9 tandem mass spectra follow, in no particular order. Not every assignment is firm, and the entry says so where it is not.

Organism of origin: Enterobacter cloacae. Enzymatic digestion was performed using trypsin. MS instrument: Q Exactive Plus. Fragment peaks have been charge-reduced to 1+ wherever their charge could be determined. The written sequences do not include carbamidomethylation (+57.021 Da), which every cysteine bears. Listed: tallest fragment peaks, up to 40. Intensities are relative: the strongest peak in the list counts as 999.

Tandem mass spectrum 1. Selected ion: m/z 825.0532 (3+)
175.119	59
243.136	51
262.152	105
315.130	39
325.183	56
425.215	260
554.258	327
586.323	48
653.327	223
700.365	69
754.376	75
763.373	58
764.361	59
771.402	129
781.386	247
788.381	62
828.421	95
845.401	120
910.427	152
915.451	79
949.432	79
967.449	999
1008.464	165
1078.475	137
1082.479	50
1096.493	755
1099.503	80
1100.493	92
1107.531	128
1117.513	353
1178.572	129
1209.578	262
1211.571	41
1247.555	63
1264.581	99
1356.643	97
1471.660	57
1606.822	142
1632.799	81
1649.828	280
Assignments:
- 175.119: y1
- 262.152: y2
- 425.215: y3
- 554.258: y4
- 653.327: y5
- 781.386: y6
- 910.427: y7
- 967.449: y8
- 1096.493: y9
- 1209.578: y10
- 1356.643: y11
- 1471.660: y12
- 586.323: b5
- 700.365: b6
- 771.402: b7
- 828.421: b8
- 915.451: b9
- 1117.513: b11
- 1264.581: b12
- 763.373: y6-18
- 764.361: y6-17
- 949.432: y8-18
- 1078.475: y9-18
- 754.376: b7-17
- 1099.503: b11-18
- 1100.493: b11-17
- 1247.555: b12-17
- 243.136: int(IE)
- 315.130: int(ENA)
Proposed peptides:
1) [Carbamyl]-KATIENAGSSDFLEGEQVEYSR: 0.90
Monoisotopic mass: 2472.1405 Da
Matched intensity: 80%
Order taken from the database: K1-E5

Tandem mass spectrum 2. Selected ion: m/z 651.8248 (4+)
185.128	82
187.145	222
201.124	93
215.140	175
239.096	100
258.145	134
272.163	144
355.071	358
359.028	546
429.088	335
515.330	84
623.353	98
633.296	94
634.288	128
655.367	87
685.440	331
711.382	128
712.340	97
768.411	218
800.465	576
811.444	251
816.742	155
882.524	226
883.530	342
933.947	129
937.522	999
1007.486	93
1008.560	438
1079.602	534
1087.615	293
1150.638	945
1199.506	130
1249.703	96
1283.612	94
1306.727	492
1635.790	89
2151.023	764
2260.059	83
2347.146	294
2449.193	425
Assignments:
- 515.330: y4
- 685.440: y6
- 800.465: y7
- 937.522: y8
- 1008.560: y9
- 1079.602: y10
- 1150.638: y11
- 1249.703: y12
- 1306.727: y13
- 711.382: y14(2+)
- 768.411: y15(2+)
- 933.947: y18(2+)
- 1007.486: y19(2+)
- 2151.023: y20
- 2347.146: y22
- 816.742: y23(3+)
- 258.145: b3
- 201.124: int(VT)
Proposed peptides:
1) GVTPVHFDS[Formyl]TNDGVAAAHDAVNLLR: 0.45
2) GVTPVHFDST[Formyl]NDGVAAAHDAVNLLR: 0.40
Too few site-determining ions to place the modification firmly.

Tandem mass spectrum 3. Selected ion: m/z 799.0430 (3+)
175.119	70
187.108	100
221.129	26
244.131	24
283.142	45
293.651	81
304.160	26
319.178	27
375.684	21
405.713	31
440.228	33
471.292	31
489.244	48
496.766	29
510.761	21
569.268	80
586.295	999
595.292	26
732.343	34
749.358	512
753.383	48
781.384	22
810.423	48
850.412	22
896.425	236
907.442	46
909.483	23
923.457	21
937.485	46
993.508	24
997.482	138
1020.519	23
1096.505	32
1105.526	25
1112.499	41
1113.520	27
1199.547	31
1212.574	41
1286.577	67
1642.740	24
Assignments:
- 175.119: y1
- 304.160: y2
- 489.244: y4
- 586.295: y5
- 293.651: y5(2+)
- 749.358: y6
- 896.425: y7
- 997.482: y8
- 1112.499: y9
- 1199.547: y10
- 1286.577: y11
- 1642.740: y15
- 187.108: b2
- 244.131: b3
- 753.383: b8
- 810.423: b9
- 405.713: b9(2+)
- 909.483: b10
- 569.268: y5-17
- 732.343: y6-17
- 1096.505: y21-17(2+)
- 1020.519: b11-18
- 510.761: b11-18(2+)
- 283.142: int(PGQ)
Proposed peptides:
1) SVGATTHVGVT[Formyl]ASSDTFYPGQER: 0.85
Monoisotopic mass: 2394.1088 Da
Matched intensity: 86%
Order taken from the database: S1-V2, A4-V8, T11-A12, G20-Q21

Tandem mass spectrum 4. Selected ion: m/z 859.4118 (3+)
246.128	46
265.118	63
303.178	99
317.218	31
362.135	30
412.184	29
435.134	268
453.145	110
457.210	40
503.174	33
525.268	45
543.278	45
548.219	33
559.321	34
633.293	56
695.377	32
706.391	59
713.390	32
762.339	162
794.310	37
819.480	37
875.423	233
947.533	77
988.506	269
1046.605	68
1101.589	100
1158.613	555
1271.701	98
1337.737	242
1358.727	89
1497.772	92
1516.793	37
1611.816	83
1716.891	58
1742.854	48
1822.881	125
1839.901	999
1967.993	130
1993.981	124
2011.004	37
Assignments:
- 317.218: y3
- 559.321: y5
- 706.391: y6
- 819.480: y7
- 947.533: y8
- 1046.605: y9
- 1337.737: y12
- 1497.772: y13
- 1611.816: y14
- 1742.854: y15
- 1839.901: y16
- 2011.004: y17
- 453.145: b3
- 1822.881: y16-17
- 1993.981: y17-17
- 435.134: b3-18
- 548.219: b4-18
- 265.118: a2
- 503.174: int(PMNC)
Proposed peptides:
1) EYCIK[Carbamyl]PMNCPGHVQIFNQGLK: 0.90
Monoisotopic mass: 2575.2134 Da
Matched intensity: 54%
Order taken from the database: E1-C3, P10-H12, N17-Q18, G19-K21

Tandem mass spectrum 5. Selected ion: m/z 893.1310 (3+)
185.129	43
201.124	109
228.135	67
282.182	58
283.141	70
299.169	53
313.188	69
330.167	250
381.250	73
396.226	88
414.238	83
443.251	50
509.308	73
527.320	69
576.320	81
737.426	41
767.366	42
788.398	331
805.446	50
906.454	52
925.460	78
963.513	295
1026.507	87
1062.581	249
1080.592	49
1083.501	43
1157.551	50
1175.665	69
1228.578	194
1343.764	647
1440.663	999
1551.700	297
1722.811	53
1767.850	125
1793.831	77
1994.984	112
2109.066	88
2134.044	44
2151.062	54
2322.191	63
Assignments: nothing assigned
Proposed peptides: unknown

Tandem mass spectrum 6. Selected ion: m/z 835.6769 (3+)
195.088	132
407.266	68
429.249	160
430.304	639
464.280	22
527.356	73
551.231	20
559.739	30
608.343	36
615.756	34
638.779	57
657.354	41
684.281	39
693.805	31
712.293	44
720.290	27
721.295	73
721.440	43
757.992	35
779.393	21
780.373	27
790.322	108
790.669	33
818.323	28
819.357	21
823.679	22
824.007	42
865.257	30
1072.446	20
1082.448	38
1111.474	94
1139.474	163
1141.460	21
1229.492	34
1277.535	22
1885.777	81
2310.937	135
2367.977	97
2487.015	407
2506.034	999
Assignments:
- 1082.448: y11
- 1139.474: y12
- 638.779: y13(2+)
- 1885.777: y19
- 2310.937: y24
- 2367.977: y25
- 195.088: b2
- 551.231: b12(2+)
- 1229.492: b13
- 712.293: b15(2+)
- 693.805: y14-18(2+)
Proposed peptides:
1) HGSGSGHSSSYGQHGSGSGWS[Formyl]SSSGR: 0.05
2) HGSGSGHSSSYGQHGSGSGWSS[Formyl]SSGR: 0.05
3) HGSGSGHSSSYGQHGSGSGWSSS[Formyl]SGR: 0.05
4) HGSGSGHSSSYGQHGSGSGWSSSS[Formyl]GR: 0.05
Too few site-determining ions to place the modification firmly.

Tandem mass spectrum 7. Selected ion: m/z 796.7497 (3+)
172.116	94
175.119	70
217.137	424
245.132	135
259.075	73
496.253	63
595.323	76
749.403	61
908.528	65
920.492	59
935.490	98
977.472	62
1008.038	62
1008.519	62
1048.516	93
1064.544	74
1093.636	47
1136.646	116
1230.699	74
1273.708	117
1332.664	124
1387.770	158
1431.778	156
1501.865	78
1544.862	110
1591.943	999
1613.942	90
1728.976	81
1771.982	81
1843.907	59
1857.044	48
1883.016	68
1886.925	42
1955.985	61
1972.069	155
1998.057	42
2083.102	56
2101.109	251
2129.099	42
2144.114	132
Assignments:
- 175.119: y1
- 496.253: y4
- 595.323: y5
- 908.528: y8
- 1136.646: y10
- 1273.708: y11
- 1431.778: y13
- 1544.862: y14
- 1771.982: y16
- 1008.038: y18(2+)
- 2144.114: y19
- 245.132: b2
- 1883.016: y17-17
- 1998.057: y18-17
- 217.137: a2
Proposed peptides:
1) MLEDQNLISAHGK[Carbamyl]TIVVYGTR: 0.85
Monoisotopic mass: 2387.2267 Da
Matched intensity: 36%
Order taken from the database: M1-L2, D4-Q5, N6-L7, S9-A10, G12-K13, T14-V16, Y18-T20

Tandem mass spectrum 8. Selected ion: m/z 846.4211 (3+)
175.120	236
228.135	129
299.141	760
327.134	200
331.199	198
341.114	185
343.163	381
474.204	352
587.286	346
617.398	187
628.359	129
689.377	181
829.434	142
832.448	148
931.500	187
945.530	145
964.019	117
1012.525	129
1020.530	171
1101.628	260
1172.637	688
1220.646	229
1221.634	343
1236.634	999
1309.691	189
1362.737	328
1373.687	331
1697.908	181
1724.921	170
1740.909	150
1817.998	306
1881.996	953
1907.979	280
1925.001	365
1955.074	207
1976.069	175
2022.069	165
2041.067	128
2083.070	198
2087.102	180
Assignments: nothing assigned
Proposed peptides: no confident match

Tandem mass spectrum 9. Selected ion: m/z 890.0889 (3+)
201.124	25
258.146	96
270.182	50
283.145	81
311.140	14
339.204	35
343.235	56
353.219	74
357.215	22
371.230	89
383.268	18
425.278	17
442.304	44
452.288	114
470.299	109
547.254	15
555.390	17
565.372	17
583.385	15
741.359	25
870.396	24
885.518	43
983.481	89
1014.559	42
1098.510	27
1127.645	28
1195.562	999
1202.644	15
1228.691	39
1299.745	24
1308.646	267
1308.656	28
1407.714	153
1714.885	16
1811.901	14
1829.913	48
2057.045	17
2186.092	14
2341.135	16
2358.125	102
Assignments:
- 885.518: y9
- 1014.559: y10
- 1127.645: y11
- 1228.691: y12
- 1299.745: y13
- 1714.885: y16
- 1829.913: y17
- 2057.045: y19
- 2186.092: y20
- 2358.125: y22
- 311.140: b2
- 1811.901: y17-18
- 283.145: a2
Proposed peptides:
1) YFGDENIN[Deamidated]YDHATLEGGDVLVIGR: 0.70
2) YFGDEN[Deamidated]INYDHATLEGGDVLVIGR: 0.20
Too few site-determining ions to place the modification firmly.